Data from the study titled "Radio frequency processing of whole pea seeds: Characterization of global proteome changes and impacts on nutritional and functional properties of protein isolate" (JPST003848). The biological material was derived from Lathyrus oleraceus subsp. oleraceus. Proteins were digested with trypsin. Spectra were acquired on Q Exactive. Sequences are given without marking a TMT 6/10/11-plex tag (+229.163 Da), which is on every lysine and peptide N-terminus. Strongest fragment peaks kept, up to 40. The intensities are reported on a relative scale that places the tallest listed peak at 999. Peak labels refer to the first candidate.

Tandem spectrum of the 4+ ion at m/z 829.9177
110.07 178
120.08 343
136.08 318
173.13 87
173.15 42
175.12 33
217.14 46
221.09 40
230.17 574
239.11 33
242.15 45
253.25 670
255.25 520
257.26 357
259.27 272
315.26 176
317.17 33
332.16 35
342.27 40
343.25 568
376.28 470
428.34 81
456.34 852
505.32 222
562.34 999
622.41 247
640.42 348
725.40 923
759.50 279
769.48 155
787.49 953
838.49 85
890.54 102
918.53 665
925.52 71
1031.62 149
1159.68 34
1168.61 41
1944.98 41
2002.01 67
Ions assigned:
- imm(H), 110.07
- imm(F), 120.08
- imm(Y), 136.08
- internal YG, 221.09
- tag ion, 230.17
- internal TH, 239.11
- internal IQ, 242.15
- a1, 315.26
- internal PSF, 332.16
- b1, 343.25
- y1, 376.28
- a2, 428.34
- b2, 456.34
- y2, 505.32
- y3, 562.34
- b4-18, 622.41
- b4, 640.42
- y4, 725.40
- a5, 759.50
- b5-18, 769.48
- b5, 787.49
- y5, 838.49
- a6, 890.54
- b6, 918.53
- y6, 925.52
- b7, 1031.62
- b8, 1159.68
- y9, 1168.61
- b16, 1944.98
- b17, 2002.01
Peptide matches:
  IIPSFMIQGGDFTHGNGM[+15.9949]GGESIYGEK	0.99
Elemental formula: C141[13C]8H228N34[15N]2O45S2
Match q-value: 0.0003
Neutral mass: 3315.642 Da